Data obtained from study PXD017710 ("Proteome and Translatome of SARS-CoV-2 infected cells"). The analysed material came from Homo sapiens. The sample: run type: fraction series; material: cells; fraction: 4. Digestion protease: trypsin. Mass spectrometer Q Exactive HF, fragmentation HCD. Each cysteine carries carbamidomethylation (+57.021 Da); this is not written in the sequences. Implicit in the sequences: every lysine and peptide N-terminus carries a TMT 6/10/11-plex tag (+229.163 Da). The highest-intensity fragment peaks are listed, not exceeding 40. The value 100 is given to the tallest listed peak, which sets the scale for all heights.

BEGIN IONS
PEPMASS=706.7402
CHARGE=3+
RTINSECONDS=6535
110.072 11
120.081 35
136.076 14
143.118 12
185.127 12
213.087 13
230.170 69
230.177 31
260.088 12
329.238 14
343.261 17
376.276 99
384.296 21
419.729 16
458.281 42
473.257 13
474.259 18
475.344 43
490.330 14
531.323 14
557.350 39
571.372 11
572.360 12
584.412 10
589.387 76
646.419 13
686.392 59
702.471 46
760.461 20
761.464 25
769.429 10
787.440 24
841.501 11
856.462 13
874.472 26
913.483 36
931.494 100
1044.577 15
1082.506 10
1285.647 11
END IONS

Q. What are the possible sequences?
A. VEVETSGIGDSLLNVK (confidence 0.99)

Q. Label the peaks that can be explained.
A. 230.170 [whole tag] | 260.088 [int(GDS)] | 329.238 [b1+] | 376.276 [y1+] | 458.281 [b2+] | 475.344 [y2+] | 557.350 [b3+] | 572.360 [y3-NH3+] | 589.387 [y3+] | 686.392 [b4+] | 702.471 [y4+] | 769.429 [b5-H2O+] | 787.440 [b5+] | 856.462 [b6-H2O+] | 874.472 [b6+] | 913.483 [b7-H2O+] | 931.494 [b7+] | 1044.577 [b8+] | 1285.647 [b11-H2O+]

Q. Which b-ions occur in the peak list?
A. b1, b2, b3, b4, b5, b6, b7 and b8.

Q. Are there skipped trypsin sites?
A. Zero missed sites.